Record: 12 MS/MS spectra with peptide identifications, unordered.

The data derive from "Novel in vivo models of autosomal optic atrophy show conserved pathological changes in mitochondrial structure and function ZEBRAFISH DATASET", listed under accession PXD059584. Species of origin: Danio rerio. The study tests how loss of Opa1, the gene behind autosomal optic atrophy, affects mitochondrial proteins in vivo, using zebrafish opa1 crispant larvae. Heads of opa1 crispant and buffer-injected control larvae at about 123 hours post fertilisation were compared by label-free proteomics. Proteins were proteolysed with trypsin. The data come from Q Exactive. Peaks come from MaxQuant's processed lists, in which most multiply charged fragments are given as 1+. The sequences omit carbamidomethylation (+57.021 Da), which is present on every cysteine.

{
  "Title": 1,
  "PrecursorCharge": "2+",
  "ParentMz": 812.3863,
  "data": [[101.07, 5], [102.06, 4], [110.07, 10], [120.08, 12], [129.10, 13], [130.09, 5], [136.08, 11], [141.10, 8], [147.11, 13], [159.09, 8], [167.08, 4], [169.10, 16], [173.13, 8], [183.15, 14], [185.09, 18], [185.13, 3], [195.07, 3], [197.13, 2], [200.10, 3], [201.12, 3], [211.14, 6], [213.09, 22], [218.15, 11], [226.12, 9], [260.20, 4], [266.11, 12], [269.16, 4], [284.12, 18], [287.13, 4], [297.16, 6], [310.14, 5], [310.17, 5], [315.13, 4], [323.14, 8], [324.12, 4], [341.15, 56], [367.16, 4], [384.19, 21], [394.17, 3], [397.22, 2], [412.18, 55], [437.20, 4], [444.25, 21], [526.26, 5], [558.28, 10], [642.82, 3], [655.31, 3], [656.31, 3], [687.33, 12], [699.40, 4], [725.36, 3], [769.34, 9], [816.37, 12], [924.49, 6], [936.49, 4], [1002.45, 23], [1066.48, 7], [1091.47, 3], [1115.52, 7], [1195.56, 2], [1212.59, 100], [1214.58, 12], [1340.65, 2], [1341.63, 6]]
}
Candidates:
* DPAGAPLWEENPEAK, probability 99%
Backbone bonds with an ion: 11 of 14
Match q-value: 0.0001
Protein match: Protein disulfide-isomerase A5 (pdia5, A8WG75)
Fragment annotation: 147.11 (y1+), 218.15 (y2+), 444.25 (y4+), 558.28 (y5+), 687.33 (y6+), 816.37 (y7+), 1002.45 (y8+), 1212.59 (y10+), 1340.65 (y12+), 213.09 (b2+), 284.12 (b3+), 341.15 (b4+), 412.18 (b5+), 1066.48 (b10+), 129.10 (y1-H2O+), 130.09 (y1-NH3+), 201.12 (y2-NH3+), 1195.56 (y10-NH3+), 195.07 (b2-H2O+), 266.11 (b3-H2O+), 323.14 (b4-H2O+), 394.17 (b5-H2O+), 185.09 (a2+), 384.19 (a5+), 141.10 (int(PA-CO)), 169.10 (int(PA)), 183.15 (int(PL-CO)), 200.10 (int(AGA)), 211.14 (int(PL)), 226.12 (int(PAG)), 297.16 (int(PAGA)), 526.26 (int(PLWE)), 655.31 (int(PLWEE)), 102.06 (immonium E), 159.09 (immonium W)

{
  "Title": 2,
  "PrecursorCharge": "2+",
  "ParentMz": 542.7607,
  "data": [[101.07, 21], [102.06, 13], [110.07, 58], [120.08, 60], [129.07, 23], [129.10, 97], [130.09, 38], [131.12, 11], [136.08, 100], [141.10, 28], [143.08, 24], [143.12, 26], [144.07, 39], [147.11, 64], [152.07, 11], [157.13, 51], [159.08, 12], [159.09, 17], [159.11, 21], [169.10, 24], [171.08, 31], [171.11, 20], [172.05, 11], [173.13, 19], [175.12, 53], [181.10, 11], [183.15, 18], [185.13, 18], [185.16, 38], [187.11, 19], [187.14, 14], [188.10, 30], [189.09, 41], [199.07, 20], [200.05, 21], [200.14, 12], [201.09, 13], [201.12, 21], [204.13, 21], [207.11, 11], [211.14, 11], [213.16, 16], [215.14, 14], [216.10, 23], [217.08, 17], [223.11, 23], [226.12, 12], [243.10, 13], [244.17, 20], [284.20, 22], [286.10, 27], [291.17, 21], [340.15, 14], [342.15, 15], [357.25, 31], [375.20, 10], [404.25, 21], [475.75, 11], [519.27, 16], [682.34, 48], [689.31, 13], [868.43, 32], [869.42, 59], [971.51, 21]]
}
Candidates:
* DTSVYDISGK, probability 99%
Backbone bonds with an ion: 7 of 9
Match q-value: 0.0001
Protein match: Myomesin 2a (myom2a, E7EYE1)
Fragment annotation: 147.11 (y1+), 204.13 (y2+), 291.17 (y3+), 404.25 (y4+), 519.27 (y5+), 682.34 (y6+), 868.43 (y8+), 217.08 (b2+), 129.10 (y1-H2O+), 130.09 (y1-NH3+), 187.11 (y2-NH3+), 199.07 (b2-H2O+), 286.10 (b3-H2O+), 189.09 (a2+), 136.08 (immonium Y)

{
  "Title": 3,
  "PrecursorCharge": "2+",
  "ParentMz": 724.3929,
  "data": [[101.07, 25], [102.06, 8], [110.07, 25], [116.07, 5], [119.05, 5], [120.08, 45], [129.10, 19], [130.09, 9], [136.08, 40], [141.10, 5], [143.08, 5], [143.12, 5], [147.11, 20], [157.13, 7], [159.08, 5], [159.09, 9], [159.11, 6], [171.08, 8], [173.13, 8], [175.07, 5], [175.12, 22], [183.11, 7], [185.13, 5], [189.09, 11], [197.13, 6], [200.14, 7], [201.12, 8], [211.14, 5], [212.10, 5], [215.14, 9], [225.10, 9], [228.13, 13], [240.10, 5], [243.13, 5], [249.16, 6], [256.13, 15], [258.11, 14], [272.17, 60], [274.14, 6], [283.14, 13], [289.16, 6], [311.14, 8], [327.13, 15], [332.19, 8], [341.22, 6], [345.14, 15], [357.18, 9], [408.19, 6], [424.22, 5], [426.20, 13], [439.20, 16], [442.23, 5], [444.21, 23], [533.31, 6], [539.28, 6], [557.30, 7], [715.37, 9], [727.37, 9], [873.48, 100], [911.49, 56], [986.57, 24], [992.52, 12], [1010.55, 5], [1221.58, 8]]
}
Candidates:
* STSSVIPSGVTWVK, probability 90%
Backbone bonds with an ion: 5 of 13
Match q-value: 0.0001
Protein match: Sulfide:quinone oxidoreductase, mitochondrial (sqor, F1QYT2)
Fragment annotation: 147.11 (y1+), 533.31 (y4+), 873.48 (y8+), 986.57 (y9+), 189.09 (b2+), 129.10 (y1-H2O+), 130.09 (y1-NH3+), 171.08 (b2-H2O+), 258.11 (b3-H2O+), 345.14 (b4-H2O+), 444.21 (b5-H2O+), 256.13 (int(SSV-H2O)), 274.14 (int(SSV)), 442.23 (int(PSGVT)), 159.09 (immonium W)

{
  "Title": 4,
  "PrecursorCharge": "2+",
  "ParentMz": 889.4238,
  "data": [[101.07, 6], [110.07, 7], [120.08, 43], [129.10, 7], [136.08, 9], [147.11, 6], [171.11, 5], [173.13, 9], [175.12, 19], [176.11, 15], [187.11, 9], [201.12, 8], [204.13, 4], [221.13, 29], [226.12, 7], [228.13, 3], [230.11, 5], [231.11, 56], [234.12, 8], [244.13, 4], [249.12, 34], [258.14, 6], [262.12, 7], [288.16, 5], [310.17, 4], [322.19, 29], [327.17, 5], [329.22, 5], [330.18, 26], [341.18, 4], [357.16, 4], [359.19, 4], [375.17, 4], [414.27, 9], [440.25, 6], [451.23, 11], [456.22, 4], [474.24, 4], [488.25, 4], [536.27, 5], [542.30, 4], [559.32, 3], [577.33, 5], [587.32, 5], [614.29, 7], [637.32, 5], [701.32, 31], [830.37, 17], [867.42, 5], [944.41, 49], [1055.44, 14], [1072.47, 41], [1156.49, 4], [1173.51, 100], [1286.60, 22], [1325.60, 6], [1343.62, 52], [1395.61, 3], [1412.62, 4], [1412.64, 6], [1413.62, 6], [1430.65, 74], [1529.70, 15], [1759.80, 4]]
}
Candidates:
* FTVSGLTQNESYEFR, probability 99%
Backbone bonds with an ion: 13 of 14
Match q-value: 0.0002
Protein match: Titin isoform X1 (ttn.2, A0AC58GHF7)
Fragment annotation: 175.12 (y1+), 322.19 (y2+), 451.23 (y3+), 614.29 (y4+), 701.32 (y5+), 830.37 (y6+), 944.41 (y7+), 1072.47 (y8+), 1173.51 (y9+), 1286.60 (y10+), 1343.62 (y11+), 1430.65 (y12+), 249.12 (b2+), 1055.44 (y8-NH3+), 1156.49 (y9-NH3+), 1412.64 (y12-H2O+), 1413.62 (y12-NH3+), 231.11 (b2-H2O+), 330.18 (b3-H2O+), 474.24 (b5-H2O+), 587.32 (b6-H2O+), 221.13 (a2+), 171.11 (int(GL)), 173.13 (int(TV-CO)), 187.11 (int(VS)), 201.12 (int(TV)), 226.12 (int(VSG-H2O)), 230.11 (int(TQ)), 244.13 (int(VSG)), 258.14 (int(SGL)), 288.16 (int(TVS)), 359.19 (int(SGLT)), 101.07 (immonium Q), 120.08 (immonium F), 136.08 (immonium Y)

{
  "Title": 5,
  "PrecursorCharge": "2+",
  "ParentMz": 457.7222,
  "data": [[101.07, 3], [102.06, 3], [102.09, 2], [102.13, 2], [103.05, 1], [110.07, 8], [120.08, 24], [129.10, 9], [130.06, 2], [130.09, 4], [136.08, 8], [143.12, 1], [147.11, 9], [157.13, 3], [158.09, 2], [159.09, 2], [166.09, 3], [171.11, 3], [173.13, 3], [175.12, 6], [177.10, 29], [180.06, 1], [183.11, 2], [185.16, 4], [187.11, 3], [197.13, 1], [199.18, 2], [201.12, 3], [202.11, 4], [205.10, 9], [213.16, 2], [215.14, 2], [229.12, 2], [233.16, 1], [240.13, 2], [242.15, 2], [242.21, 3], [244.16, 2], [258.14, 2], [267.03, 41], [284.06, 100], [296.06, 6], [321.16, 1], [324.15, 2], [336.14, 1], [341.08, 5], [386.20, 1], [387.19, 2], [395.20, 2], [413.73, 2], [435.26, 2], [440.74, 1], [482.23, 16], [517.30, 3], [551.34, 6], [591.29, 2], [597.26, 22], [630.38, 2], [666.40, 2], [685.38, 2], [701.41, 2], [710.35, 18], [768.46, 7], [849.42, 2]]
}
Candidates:
* GFLDSGYR, probability 99%
Backbone bonds with an ion: 5 of 7
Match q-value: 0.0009
Protein match: Vinculin (vcla, B3DI32)
Fragment annotation: 175.12 (y1+), 395.20 (y3+), 482.23 (y4+), 597.26 (y5+), 710.35 (y6+), 205.10 (b2+), 158.09 (y1-NH3+), 321.16 (y2-NH3+), 177.10 (a2+), 120.08 (immonium F), 136.08 (immonium Y)

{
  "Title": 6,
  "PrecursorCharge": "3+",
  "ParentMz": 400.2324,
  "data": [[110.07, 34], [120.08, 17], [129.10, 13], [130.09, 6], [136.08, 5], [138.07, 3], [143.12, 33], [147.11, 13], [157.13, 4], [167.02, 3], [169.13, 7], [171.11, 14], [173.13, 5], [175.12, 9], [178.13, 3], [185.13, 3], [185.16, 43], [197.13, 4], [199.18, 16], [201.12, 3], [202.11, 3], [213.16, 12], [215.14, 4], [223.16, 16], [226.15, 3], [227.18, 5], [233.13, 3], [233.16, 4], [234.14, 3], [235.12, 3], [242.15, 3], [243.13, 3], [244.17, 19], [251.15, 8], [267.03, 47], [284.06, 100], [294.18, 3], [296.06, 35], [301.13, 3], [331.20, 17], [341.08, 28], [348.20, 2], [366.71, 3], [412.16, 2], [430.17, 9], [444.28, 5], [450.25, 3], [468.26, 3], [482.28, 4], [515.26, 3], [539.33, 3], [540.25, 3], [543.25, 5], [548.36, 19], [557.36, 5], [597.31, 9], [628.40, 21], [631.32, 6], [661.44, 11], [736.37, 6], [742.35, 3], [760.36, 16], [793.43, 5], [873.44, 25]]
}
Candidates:
* IVILEYHPSK, probability 99%
Backbone bonds with an ion: 8 of 9
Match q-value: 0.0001
Protein match: Splicing factor 3B subunit 3 (sf3b3, Q1LVE8)
Fragment annotation: 147.11 (y1+), 234.14 (y2+), 331.20 (y3+), 468.26 (y4+), 631.32 (y5+), 760.36 (y6+), 873.44 (y7+), 213.16 (b2+), 129.10 (y1-H2O+), 130.09 (y1-NH3+), 450.25 (y4-H2O+), 742.35 (y6-H2O+), 185.16 (a2+), 412.16 (int(EYH-H2O)), 430.17 (int(EYH)), 543.25 (int(LEYH)), 110.07 (immonium H), 136.08 (immonium Y)

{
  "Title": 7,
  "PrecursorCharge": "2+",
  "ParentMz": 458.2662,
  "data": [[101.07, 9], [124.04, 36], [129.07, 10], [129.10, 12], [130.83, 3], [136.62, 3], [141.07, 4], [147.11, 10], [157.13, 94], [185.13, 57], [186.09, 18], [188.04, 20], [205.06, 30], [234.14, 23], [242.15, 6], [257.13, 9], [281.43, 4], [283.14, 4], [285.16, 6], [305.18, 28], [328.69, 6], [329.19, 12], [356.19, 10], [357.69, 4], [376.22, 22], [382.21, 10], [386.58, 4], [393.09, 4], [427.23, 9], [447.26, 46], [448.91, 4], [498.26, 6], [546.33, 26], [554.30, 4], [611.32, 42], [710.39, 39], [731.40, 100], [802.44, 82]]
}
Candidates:
* IAGQVAAASK, probability 99%
Backbone bonds with an ion: 9 of 9
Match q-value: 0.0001
Protein match: Small ribosomal subunit protein eS19 (rps19, A0A0R4IJ49)
Fragment annotation: 147.11 (y1+), 234.14 (y2+), 305.18 (y3+), 376.22 (y4+), 447.26 (y5+), 546.33 (y6+), 731.40 (y8+), 802.44 (y9+), 185.13 (b2+), 242.15 (b3+), 129.10 (y1-H2O+), 328.69 (y7-H2O++), 357.69 (y8-NH3++), 157.13 (a2+), 129.07 (int(AG)), 186.09 (int(GQ)), 257.13 (int(AGQ)), 285.16 (int(GQV)), 356.19 (int(AGQV)), 101.07 (immonium Q)

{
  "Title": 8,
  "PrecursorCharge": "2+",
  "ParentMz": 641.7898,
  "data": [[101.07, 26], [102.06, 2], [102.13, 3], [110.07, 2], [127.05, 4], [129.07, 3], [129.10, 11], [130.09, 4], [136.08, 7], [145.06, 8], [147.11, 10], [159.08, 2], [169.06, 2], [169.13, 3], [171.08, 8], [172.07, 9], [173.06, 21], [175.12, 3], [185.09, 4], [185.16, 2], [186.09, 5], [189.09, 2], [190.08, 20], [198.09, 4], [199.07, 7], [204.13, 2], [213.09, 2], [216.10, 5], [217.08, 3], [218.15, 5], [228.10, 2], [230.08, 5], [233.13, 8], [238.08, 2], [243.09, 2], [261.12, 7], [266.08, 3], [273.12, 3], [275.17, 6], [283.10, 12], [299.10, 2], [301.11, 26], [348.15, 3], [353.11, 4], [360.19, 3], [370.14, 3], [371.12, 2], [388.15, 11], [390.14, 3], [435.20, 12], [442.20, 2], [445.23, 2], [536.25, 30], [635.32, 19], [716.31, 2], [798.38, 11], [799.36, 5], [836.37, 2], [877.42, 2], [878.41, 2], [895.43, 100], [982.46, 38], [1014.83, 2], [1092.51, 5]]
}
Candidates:
* DGQSPYVTCGAK, probability 99%
Backbone bonds with an ion: 10 of 11
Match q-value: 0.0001
Protein match: Sodium/potassium-transporting ATPase subunit beta (atp1b2a, A0A8M9PKU7)
Fragment annotation: 147.11 (y1+), 218.15 (y2+), 275.17 (y3+), 435.20 (y4+), 536.25 (y5+), 635.32 (y6+), 798.38 (y7+), 895.43 (y8+), 982.46 (y9+), 173.06 (b2+), 301.11 (b3+), 388.15 (b4+), 129.10 (y1-H2O+), 130.09 (y1-NH3+), 877.42 (y8-H2O+), 878.41 (y8-NH3+), 1092.51 (y10-H2O+), 283.10 (b3-H2O+), 370.14 (b4-H2O+), 371.12 (b4-NH3+), 145.06 (a2+), 273.12 (a3+), 129.07 (int(GA)), 185.09 (int(SP)), 186.09 (int(GQ)), 198.09 (int(QS-H2O)), 216.10 (int(QS)), 233.13 (int(PY-CO)), 261.12 (int(PY)), 348.15 (int(SPY)), 360.19 (int(PYV)), 390.14 (int(TCGA)), 101.07 (immonium Q), 136.08 (immonium Y)

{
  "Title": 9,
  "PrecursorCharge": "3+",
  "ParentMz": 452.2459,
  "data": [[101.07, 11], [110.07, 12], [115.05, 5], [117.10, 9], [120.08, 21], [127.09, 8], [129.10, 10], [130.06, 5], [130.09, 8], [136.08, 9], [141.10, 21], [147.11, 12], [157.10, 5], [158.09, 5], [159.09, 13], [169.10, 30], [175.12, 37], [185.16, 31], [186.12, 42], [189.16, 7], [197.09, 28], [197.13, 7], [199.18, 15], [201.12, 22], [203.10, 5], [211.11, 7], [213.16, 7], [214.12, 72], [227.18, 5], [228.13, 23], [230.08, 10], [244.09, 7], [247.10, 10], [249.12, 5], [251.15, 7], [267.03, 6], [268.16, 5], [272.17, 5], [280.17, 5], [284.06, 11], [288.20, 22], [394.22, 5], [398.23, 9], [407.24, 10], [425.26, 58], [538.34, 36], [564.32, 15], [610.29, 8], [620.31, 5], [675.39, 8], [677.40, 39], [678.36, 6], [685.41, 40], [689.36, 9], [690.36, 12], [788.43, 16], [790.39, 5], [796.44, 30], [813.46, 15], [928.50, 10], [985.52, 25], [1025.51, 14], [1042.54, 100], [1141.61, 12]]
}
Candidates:
* VNVGGDQFIHLR, probability 99%
Backbone bonds with an ion: 10 of 11
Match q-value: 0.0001
Protein match: Cystatin-B (cst14b.1, A0A2R8QDV2)
Fragment annotation: 175.12 (y1+), 288.20 (y2+), 425.26 (y3+), 538.34 (y4+), 685.41 (y5+), 813.46 (y6+), 407.24 (y6++), 928.50 (y7+), 985.52 (y8+), 1042.54 (y9+), 1141.61 (y10+), 214.12 (b2+), 158.09 (y1-NH3+), 796.44 (y6-NH3+), 1025.51 (y9-NH3+), 197.09 (b2-NH3+), 186.12 (a2+), 115.05 (int(GG)), 129.10 (int(VG-CO)), 157.10 (int(VG)), 230.08 (int(GGD)), 244.09 (int(DQ)), 251.15 (int(IH)), 101.07 (immonium Q), 110.07 (immonium H), 120.08 (immonium F)

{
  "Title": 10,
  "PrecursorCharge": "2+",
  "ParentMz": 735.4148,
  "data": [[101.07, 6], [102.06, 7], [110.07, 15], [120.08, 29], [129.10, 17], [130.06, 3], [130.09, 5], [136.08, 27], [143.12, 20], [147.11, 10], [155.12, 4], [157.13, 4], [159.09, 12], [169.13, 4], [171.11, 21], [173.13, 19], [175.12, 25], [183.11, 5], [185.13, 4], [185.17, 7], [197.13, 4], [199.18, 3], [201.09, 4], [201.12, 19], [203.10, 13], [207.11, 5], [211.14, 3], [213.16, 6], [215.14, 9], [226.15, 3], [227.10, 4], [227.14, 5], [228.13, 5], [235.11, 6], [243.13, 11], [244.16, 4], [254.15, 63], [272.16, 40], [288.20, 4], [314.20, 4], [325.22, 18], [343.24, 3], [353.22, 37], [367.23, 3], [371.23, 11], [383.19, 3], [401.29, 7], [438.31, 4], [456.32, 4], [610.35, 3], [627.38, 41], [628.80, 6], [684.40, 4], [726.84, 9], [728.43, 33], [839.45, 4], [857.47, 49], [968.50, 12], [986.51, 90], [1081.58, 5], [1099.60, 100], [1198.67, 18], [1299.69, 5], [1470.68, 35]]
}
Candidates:
* GLTVLEETPELLR, probability 99%
Backbone bonds with an ion: 10 of 12
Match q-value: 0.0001
Protein match: Nebulin isoform X1 (neb, A0AC58GGB3)
Fragment annotation: 175.12 (y1+), 288.20 (y2+), 401.29 (y3+), 627.38 (y5+), 728.43 (y6+), 857.47 (y7+), 986.51 (y8+), 1099.60 (y9+), 1198.67 (y10+), 171.11 (b2+), 272.16 (b3+), 371.23 (b4+), 610.35 (y5-NH3+), 968.50 (y8-H2O+), 1081.58 (y9-H2O+), 254.15 (b3-H2O+), 353.22 (b4-H2O+), 143.12 (a2+), 244.16 (a3+), 343.24 (a4+), 173.13 (int(TV-CO)), 183.11 (int(TV-H2O)), 185.17 (int(VL-CO)), 197.13 (int(LT-H2O)), 201.12 (int(TV)), 213.16 (int(VL)), 215.14 (int(LT)), 227.10 (int(PE)), 243.13 (int(LE)), 314.20 (int(LTV)), 102.06 (immonium E)

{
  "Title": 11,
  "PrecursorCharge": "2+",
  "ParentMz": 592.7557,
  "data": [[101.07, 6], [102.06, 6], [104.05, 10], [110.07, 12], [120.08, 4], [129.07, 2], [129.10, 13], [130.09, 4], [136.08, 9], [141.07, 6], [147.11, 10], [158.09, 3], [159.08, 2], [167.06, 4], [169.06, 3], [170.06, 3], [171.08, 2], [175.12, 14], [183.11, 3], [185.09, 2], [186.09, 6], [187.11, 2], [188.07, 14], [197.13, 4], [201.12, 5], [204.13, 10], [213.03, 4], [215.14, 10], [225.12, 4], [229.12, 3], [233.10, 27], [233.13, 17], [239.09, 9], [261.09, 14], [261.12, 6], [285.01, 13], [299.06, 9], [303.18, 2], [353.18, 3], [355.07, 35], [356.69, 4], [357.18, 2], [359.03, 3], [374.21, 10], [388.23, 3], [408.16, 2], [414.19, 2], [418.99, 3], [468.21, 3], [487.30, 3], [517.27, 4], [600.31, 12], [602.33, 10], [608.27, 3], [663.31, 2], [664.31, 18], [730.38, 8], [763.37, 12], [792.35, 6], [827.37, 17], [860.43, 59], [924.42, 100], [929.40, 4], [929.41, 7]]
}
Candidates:
* MEPYM[Oxidation]ENVR, probability 99%
Backbone bonds with an ion: 6 of 8
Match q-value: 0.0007
Protein match: Apolipoprotein A-Ia (apoa1a, O42363)
Fragment annotation: 175.12 (y1+), 388.23 (y3+), 517.27 (y4+), 664.31 (y5+), 827.37 (y6+), 414.19 (y6++), 924.42 (y7+), 261.09 (b2+), 158.09 (y1-NH3+), 600.31 (y5-CH4SO+), 763.37 (y6-CH4SO+), 860.43 (y7-CH4SO+), 233.10 (a2+), 408.16 (int(PYM[Oxidation])), 102.06 (immonium E), 104.05 (immonium M), 136.08 (immonium Y)

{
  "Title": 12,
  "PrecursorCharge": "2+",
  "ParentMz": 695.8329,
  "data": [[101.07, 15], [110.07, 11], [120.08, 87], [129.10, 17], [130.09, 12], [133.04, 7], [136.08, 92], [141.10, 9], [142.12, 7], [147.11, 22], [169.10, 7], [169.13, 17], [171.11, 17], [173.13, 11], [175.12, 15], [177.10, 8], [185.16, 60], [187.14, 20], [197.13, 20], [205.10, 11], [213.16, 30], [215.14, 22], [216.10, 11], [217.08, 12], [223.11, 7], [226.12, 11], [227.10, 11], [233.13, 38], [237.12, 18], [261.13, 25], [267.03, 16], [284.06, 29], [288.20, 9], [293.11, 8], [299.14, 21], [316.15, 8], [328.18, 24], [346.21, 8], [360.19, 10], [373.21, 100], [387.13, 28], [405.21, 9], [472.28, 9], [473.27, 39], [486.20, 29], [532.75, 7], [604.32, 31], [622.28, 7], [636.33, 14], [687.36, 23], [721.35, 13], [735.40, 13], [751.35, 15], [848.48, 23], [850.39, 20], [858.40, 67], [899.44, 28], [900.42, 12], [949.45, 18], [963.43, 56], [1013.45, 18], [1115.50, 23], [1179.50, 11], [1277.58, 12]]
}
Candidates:
* ITYYEVEM[Oxidation]QAK, probability 99%
Backbone bonds with an ion: 8 of 10
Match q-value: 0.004
Protein match: Titin isoform X1 (ttn.2, A0AC58GHF7)
Fragment annotation: 147.11 (y1+), 346.21 (y3+), 622.28 (y5+), 721.35 (y6+), 850.39 (y7+), 1013.45 (y8+), 1277.58 (y10+), 215.14 (b2+), 129.10 (y1-H2O+), 130.09 (y1-NH3+), 197.13 (b2-H2O+), 360.19 (b3-H2O+), 751.35 (b6-H2O+), 187.14 (a2+), 101.07 (immonium Q), 136.08 (immonium Y)